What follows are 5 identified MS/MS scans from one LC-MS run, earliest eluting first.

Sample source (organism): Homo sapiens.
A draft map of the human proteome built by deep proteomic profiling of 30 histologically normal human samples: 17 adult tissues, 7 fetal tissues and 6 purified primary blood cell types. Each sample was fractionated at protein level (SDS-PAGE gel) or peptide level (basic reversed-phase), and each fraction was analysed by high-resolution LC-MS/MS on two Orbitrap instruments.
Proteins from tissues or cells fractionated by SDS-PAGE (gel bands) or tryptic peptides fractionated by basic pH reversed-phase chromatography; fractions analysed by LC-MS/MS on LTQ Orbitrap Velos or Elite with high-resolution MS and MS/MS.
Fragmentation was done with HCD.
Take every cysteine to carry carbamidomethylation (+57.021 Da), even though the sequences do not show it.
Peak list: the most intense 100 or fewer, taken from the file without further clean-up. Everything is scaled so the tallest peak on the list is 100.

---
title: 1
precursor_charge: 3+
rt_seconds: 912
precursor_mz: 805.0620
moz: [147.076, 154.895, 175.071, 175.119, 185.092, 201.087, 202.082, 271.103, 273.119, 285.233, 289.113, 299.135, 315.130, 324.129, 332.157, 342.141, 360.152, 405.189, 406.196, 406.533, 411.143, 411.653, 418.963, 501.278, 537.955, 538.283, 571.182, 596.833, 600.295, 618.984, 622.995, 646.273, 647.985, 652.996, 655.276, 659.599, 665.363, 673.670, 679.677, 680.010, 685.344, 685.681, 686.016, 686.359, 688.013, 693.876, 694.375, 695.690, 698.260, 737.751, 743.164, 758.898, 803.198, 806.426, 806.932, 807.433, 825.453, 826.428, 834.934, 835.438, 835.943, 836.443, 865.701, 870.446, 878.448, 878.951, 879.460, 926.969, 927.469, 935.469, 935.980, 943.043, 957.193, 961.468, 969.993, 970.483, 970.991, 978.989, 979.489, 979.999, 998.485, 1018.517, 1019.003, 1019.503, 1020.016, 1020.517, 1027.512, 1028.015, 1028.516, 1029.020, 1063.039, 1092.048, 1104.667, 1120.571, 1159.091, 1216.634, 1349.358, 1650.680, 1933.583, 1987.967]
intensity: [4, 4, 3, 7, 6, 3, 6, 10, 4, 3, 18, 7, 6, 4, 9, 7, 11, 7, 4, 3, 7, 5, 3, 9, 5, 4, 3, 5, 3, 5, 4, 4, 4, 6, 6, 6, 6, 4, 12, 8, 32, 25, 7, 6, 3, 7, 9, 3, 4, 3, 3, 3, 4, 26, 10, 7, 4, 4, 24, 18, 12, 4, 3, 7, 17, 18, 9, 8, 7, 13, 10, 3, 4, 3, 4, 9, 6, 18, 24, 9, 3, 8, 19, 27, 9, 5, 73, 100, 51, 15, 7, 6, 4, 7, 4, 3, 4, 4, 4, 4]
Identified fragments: 175.119: y1, 501.278: y4, 596.833: y10^2, 665.363: y11^2, 693.876: y12^2, 834.934: y15^2, 878.448: y16^2, 935.469: y17^2, 978.989: y18^2, 1027.512: y19^2, 1063.039: y20^2, 175.071: b2, 289.113: b4, 360.152: b5, 685.344: y12-17^2, 826.428: y15-17^2, 926.969: y17-17^2, 969.993: y18-18^2, 970.483: y18-17^2, 1018.517: y19-18^2, 1019.003: y19-17^2, 271.103: b4-18, 342.141: b5-18, 147.076: a2, 332.157: a5, 185.092: int PS, 202.082: int SN, 273.119: int SGGA, 299.135: int PSN, 324.129: int HGE, 694.375: y12^2 isotope, 835.438: y15^2 isotope, 835.943: y15^2 2nd isotope, 836.443: y15^2 3rd isotope, 878.951: y16^2 isotope, 879.460: y16^2 2nd isotope, 927.469: y17-17^2 isotope, 970.991: y18-17^2 isotope, 979.489: y18^2 isotope, 979.999: y18^2 2nd isotope, 1019.503: y19-17^2 isotope, 1028.015: y19^2 isotope, 1028.516: y19^2 2nd isotope, 1029.020: y19^2 3rd isotope
Sequence: SSGGAPSNSGPQGHGEIHRVPTQR
How sure: secure
Calculated mass: 2412.1643 Da | Error: -0.0 ppm | Protein match: Protein FAM162B (FAM162B, Q5T6X4)

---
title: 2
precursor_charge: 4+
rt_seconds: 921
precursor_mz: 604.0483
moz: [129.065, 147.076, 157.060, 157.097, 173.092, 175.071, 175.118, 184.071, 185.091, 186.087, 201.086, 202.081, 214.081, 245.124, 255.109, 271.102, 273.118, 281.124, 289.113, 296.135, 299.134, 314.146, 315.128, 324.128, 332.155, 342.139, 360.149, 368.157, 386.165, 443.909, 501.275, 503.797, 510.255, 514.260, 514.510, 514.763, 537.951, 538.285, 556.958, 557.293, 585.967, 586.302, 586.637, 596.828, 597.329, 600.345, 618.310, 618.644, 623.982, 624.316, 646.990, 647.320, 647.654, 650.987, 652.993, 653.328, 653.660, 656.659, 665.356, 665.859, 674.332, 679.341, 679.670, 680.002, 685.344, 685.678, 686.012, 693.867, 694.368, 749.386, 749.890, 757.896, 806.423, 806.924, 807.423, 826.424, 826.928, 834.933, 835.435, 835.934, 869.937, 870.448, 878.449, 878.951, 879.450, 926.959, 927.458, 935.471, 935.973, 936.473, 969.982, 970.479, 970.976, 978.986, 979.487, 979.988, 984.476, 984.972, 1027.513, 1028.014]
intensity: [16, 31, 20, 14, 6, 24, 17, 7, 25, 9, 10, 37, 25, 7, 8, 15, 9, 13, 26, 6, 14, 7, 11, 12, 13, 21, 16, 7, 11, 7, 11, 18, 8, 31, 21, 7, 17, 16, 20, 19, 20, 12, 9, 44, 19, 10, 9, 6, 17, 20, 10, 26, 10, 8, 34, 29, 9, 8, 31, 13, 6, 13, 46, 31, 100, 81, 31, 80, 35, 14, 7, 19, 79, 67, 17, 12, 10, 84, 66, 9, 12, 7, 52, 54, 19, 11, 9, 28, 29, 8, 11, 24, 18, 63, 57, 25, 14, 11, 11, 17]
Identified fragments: 175.118: y1, 501.275: y4, 600.345: y5, 503.797: y8^2, 596.828: y10^2, 665.356: y11^2, 443.909: y11^3, 693.867: y12^2, 757.896: y13^2, 806.423: y14^2, 537.951: y14^3, 834.933: y15^2, 556.958: y15^3, 878.449: y16^2, 585.967: y16^3, 935.471: y17^2, 623.982: y17^3, 978.986: y18^2, 652.993: y18^3, 1027.513: y19^2, 685.344: y19^3, 175.071: b2, 289.113: b4, 360.149: b5, 749.386: y13-17^2, 826.424: y15-17^2, 869.937: y16-17^2, 926.959: y17-17^2, 969.982: y18-18^2, 970.479: y18-17^2, 157.060: b2-18, 214.081: b3-18, 271.102: b4-18, 342.139: b5-18, 147.076: a2, 332.155: a5, 129.065: int GA, 157.097: int PS-28, 184.071: int SN-18, 185.091: int PS, 186.087: int QG, 202.081: int SN, 273.118: int SGGA, 281.124: int PSN-18, 299.134: int PSN, 324.128: int HGE, 386.165: int PSNS, 538.285: y14^3 isotope, 557.293: y15^3 isotope, 586.302: y16^3 isotope, 586.637: y16^3 2nd isotope, 597.329: y10^2 isotope, 624.316: y17^3 isotope, 653.328: y18^3 isotope, 653.660: y18^3 2nd isotope, 665.859: y11^2 isotope, 685.678: y19^3 isotope, 686.012: y19^3 2nd isotope, 694.368: y12^2 isotope, 749.890: y13-17^2 isotope, 806.924: y14^2 isotope, 807.423: y14^2 2nd isotope, 826.928: y15-17^2 isotope, 835.435: y15^2 isotope, 835.934: y15^2 2nd isotope, 878.951: y16^2 isotope, 879.450: y16^2 2nd isotope, 927.458: y17-17^2 isotope, 935.973: y17^2 isotope, 936.473: y17^2 2nd isotope, 970.976: y18-17^2 isotope, 979.487: y18^2 isotope, 979.988: y18^2 2nd isotope, 1028.014: y19^2 isotope
Sequence: SSGGAPSNSGPQGHGEIHRVPTQR
How sure: secure
Calculated mass: 2412.1643 Da | Error: -0.1 ppm | Protein match: Protein FAM162B (FAM162B, Q5T6X4)

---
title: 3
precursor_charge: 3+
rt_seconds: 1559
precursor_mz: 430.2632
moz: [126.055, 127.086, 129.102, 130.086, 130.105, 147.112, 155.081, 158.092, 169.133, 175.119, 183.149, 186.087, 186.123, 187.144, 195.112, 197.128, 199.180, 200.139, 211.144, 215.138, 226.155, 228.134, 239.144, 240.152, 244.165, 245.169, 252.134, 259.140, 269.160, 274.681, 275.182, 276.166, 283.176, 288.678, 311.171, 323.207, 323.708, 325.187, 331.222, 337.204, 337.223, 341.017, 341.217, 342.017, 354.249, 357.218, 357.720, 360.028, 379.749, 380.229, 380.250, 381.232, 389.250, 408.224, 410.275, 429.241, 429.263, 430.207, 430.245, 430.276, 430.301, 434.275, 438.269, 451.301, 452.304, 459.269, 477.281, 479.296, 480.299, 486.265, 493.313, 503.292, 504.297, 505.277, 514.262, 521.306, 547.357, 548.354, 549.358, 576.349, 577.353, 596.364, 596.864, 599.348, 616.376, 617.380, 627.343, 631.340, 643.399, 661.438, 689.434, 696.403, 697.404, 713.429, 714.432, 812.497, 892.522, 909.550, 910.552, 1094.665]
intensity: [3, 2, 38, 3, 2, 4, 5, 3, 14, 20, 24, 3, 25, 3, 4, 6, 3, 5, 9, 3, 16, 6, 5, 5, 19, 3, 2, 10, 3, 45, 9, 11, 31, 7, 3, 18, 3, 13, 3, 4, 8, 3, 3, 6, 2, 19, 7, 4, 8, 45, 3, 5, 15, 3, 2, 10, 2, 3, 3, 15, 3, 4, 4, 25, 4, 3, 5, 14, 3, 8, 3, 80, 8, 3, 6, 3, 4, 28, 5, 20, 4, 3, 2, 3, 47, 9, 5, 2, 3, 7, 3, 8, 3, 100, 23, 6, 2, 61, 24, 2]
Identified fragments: 175.119: y1, 276.166: y2, 389.250: y3, 503.292: y4, 616.376: y5, 713.429: y6, 357.218: y6^2, 812.497: y7, 909.550: y8, 1094.665: y10, 596.364: y11^2, 195.112: b2, 252.134: b3, 380.229: b4, 477.281: b5, 239.144: b5^2, 576.349: b6, 288.678: b6^2, 337.204: b7^2, 158.092: y1-17, 259.140: y2-17, 186.123: y3-18^2, 486.265: y4-17, 599.348: y5-17, 696.403: y6-17, 892.522: y8-17, 459.269: b5-18, 548.354: a6, 127.086: int PG-28, 155.081: int PG, 169.133: int PV-28, 183.149: int PL-28, 187.144: int IT-28, 197.128: int PV, 200.139: int LN-28, 211.144: int PL, 215.138: int IT, 226.155: int KP, 228.134: int LN, 283.176: int PGK, 325.187: int PLN, 341.217: int LNI, 438.269: int PLNI, 479.296: int PGKPV, 521.306: int PVPLN, 357.720: y6^2 isotope, 381.232: b4 isotope, 480.299: int PGKPV isotope, 504.297: y4 isotope, 549.358: a6 isotope, 577.353: b6 isotope, 596.864: y11^2 isotope, 617.380: y5 isotope, 697.404: y6-17 isotope, 714.432: y6 isotope, 910.552: y8 isotope
Sequence: PPGKPVPLNITR
How sure: secure
Calculated mass: 1287.7663 Da | Error: +1.1 ppm | Protein match: Titin (TTN, Q8WZ42)

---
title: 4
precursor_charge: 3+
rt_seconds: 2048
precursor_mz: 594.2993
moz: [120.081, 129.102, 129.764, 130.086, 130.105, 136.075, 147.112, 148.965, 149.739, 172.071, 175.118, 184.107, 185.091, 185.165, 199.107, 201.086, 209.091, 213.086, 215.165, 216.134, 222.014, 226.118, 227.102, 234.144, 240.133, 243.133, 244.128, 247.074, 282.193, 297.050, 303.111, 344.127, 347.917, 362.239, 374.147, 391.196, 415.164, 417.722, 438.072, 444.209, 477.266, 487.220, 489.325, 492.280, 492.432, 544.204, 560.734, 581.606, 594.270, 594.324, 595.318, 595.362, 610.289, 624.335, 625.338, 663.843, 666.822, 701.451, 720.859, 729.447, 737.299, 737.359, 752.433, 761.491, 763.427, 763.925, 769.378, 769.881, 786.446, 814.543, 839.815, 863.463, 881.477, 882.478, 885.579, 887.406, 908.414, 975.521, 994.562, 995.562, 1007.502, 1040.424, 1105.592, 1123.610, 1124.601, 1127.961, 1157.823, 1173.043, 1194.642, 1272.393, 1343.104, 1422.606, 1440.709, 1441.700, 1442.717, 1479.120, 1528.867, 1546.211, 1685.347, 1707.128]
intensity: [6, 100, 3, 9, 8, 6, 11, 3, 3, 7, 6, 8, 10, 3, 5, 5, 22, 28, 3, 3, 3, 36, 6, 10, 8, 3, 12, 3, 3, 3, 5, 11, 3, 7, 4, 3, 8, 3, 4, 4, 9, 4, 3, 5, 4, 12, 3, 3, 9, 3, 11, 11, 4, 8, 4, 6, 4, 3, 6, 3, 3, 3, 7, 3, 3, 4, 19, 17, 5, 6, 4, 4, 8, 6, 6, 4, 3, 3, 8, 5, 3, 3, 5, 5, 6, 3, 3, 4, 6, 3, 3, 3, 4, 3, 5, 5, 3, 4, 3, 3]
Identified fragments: 147.112: y1, 234.144: y2, 362.239: y3, 477.266: y4, 624.335: y5, 752.433: y6, 881.477: y7, 994.562: y8, 1123.610: y9, 1194.642: y10, 1440.709: y12, 720.859: y12^2, 769.378: y13^2, 244.128: b2, 129.102: y1-18, 130.086: y1-17, 863.463: y7-18, 1105.592: y9-18, 226.118: b2-18, 227.102: b2-17, 216.134: a2, 344.127: int PDM, 391.196: int KFD, 415.164: int PDMA, 544.204: int PDMAE, 120.081: imm F, 130.105: y1-18 isotope, 625.338: y5 isotope, 769.881: y13^2 isotope, 882.478: y7 isotope, 995.562: y8 isotope, 1441.700: y12 isotope
Sequence: DKPDMAEIEKFDKSK
How sure: secure
Calculated mass: 1779.8713 Da | Error: +2.7 ppm | Protein match: Thymosin beta-4 (TMSB4X, P62328)

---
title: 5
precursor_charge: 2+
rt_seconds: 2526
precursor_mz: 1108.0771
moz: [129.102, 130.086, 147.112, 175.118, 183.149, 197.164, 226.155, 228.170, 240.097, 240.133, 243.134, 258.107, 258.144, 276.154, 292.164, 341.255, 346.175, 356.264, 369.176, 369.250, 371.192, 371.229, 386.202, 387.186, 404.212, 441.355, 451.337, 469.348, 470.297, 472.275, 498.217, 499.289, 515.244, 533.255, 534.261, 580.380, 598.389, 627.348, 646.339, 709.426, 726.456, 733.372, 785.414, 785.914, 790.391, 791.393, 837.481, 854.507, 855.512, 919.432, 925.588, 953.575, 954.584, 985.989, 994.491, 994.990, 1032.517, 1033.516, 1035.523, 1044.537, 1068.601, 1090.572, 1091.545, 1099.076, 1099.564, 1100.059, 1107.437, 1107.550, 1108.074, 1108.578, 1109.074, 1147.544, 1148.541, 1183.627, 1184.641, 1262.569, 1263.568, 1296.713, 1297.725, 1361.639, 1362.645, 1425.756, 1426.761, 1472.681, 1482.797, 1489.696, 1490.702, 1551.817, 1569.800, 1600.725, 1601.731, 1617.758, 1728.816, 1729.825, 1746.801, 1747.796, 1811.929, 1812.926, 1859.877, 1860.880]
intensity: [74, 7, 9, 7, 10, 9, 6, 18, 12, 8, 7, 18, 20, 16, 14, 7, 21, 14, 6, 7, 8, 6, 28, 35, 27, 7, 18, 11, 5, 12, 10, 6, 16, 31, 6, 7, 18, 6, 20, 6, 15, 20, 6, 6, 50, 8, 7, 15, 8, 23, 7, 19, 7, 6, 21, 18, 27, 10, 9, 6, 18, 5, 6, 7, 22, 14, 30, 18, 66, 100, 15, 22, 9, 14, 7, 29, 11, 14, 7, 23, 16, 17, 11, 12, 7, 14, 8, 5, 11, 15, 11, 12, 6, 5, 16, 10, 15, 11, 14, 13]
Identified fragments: 147.112: y1, 276.154: y2, 404.212: y3, 533.255: y4, 646.339: y5, 733.372: y6, 790.391: y7, 919.432: y8, 1032.517: y9, 1147.544: y10, 1262.569: y11, 1361.639: y12, 1489.696: y13, 1617.758: y14, 1746.801: y15, 1859.877: y16, 994.491: y17^2, 228.170: b2, 356.264: b3, 469.348: b4, 598.389: b5, 726.456: b6, 854.507: b7, 953.575: b8, 1068.601: b9, 1183.627: b10, 1296.713: b11, 1425.756: b12, 1569.800: b14, 785.414: b14^2, 1811.929: b16, 129.102: y1-18, 130.086: y1-17, 258.144: y2-18, 386.202: y3-18, 387.186: y3-17, 515.244: y4-18, 1472.681: y13-17, 1600.725: y14-17, 451.337: b4-18, 580.380: b5-18, 709.426: b6-17, 837.481: b7-17, 441.355: a4, 1099.076: p-18^2, 1099.564: p-17^2, 1108.074: p^2, 240.097: int EQ-18, 243.134: int LE, 258.107: int EQ, 341.255: int VKL, 371.192: int LEQ, 371.229: int KLE, 470.297: int VKLE, 499.289: int KLEQ, 534.261: y4 isotope, 785.914: b14^2 isotope, 791.393: y7 isotope, 855.512: b7 isotope, 954.584: b8 isotope, 994.990: y17^2 isotope, 1033.516: y9 isotope, 1100.059: p-17^2 isotope, 1108.578: p^2 isotope, 1109.074: p^2 2nd isotope, 1148.541: y10 isotope, 1263.568: y11 isotope, 1297.725: b11 isotope, 1362.645: y12 isotope, 1426.761: b12 isotope, 1490.702: y13 isotope, 1601.731: y14-17 isotope, 1747.796: y15 isotope, 1812.926: b16 isotope, 1860.880: y16 isotope
Sequence: KVKLEQQVDDLEGSLEQEK
How sure: secure
Calculated mass: 2214.1380 Da | Error: +0.8 ppm